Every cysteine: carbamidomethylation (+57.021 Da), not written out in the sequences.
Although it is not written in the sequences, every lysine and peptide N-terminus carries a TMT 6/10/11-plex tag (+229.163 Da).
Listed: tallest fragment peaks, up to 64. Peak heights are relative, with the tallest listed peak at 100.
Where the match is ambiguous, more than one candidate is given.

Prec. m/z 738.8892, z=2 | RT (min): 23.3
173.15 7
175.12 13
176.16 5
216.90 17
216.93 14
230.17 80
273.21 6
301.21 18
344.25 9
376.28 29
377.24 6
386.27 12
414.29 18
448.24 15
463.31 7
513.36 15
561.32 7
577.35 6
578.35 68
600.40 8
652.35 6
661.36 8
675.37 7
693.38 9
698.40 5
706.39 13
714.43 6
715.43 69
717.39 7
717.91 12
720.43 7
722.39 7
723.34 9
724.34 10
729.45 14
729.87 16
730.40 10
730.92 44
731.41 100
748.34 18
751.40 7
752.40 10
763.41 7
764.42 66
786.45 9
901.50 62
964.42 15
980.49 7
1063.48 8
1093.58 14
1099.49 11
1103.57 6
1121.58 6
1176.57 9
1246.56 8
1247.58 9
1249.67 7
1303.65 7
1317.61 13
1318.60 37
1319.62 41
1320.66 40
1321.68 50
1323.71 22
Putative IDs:
1. ALVSEGPCTGTR	strong
Modifications: only the fixed ones | Theoretical neutral mass: 1475.7605 Da | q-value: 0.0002 | From protein: Erythrocyte membrane protein band 4.1-like 2 (Epb41l2, A0A0G2K162)
What each peak is: 175.12 -> y1, 748.34 -> y7, 964.42 -> y9, 1063.48 -> y10, 1176.57 -> y11, 301.21 -> b1, 414.29 -> b2, 513.36 -> b3, 600.40 -> b4, 729.45 -> b5, 786.45 -> b6, 273.21 -> a1, 729.87 -> precursor-H2O++, 230.17 -> tag ion

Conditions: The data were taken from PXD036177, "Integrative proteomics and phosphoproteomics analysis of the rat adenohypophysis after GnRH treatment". Taxon: Rattus norvegicus. Protein digestion was performed with trypsin. Peptides were fragmented with HCD and the spectra were recorded on Q Exactive HF.